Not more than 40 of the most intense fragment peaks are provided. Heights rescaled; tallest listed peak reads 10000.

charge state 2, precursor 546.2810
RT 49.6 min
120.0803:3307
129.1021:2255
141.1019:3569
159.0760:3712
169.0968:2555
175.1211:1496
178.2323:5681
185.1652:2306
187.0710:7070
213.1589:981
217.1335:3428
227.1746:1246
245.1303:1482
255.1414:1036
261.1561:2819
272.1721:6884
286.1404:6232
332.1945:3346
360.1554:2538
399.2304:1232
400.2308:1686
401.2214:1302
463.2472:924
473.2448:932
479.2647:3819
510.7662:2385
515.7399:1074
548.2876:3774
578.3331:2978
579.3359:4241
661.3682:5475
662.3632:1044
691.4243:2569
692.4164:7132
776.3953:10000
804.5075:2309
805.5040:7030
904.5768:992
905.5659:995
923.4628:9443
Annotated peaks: y1+ at 175.1211; y2+ at 272.1721; y3+ at 401.2214; y4+ at 548.2876; y5+ at 661.3682; y6+ at 776.3953; y7+ at 923.4628; y8++ at 510.7662; b2+ at 169.0968; y2-NH3+ at 255.1414; a2+ at 141.1019; int PFD at 360.1554; imm(F) at 120.0803
Proposed peptides:
1) APFDLFEPR (99%)
Calculated mass: 1090.5447 Da; Share of listed intensity explained: 40%; Order not shown by the fragments: none
Probably mixed in: DAVLLVFANK, charge 2, m/z 545.32; its peaks: b2+ at 187.0710; y2+ at 261.1561; b3+ at 286.1404; y3+ at 332.1945; y4+ at 479.2647; y5+ at 578.3331

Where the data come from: Sample species: Pyropia haitanensis. Sample details: material: thalli; treatment: desiccation to 5% relative water content. The digest was prepared with trypsin. Peptides were fragmented with HCD and the spectra were recorded on Orbitrap Fusion Lumos.